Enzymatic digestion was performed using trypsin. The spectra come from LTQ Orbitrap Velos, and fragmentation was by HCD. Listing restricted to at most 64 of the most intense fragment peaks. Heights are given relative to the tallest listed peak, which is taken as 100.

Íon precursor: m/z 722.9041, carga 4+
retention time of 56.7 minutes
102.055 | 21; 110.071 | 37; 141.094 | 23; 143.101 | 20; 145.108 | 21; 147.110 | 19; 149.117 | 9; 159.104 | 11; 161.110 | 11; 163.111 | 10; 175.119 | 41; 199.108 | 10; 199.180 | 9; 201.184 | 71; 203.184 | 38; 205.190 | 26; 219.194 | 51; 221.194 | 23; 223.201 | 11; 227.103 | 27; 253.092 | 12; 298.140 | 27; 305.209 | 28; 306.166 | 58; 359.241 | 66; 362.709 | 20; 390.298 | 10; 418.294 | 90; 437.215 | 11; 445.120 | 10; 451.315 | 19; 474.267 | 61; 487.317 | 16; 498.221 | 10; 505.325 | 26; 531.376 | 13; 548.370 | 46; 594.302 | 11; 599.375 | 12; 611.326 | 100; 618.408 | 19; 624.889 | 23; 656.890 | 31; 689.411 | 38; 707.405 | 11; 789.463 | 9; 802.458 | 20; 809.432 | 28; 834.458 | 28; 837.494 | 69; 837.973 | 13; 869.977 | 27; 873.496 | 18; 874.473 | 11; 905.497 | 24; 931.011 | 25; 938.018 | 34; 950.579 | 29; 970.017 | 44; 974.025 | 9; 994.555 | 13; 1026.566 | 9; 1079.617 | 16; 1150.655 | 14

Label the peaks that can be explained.
- y1, 175.119
- y3, 359.241
- y4, 474.267
- y5, 611.326
- y5 2+, 306.166
- y6 2+, 362.709
- y7, 837.494
- y8, 950.579
- y9, 1079.617
- y10, 1150.655
- b1, 418.294
- b2, 505.325
- b3, 618.408
- b5 2+, 599.375
- b6 2+, 656.890
- b9 2+, 834.458
- b10 2+, 869.977
- b11 2+, 905.497
- b12 2+, 970.017
- b13 2+, 1026.566
- y5-NH3, 594.302
- b2-H2O, 487.317
- a1, 390.298
- EP-CO internal, 199.108
- EP internal, 227.103
- HD internal, 253.092
- PEA internal, 298.140
- LHDA internal, 437.215
- PEAAE internal, 498.221
- imm(E), 102.055
- imm(H), 110.071
- intact tag, 305.209

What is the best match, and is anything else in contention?
(itraq8)-LSIM(ox)K(itraq8)DEPEAAELILHDALR
ID confidence: 99%
Competing matches: none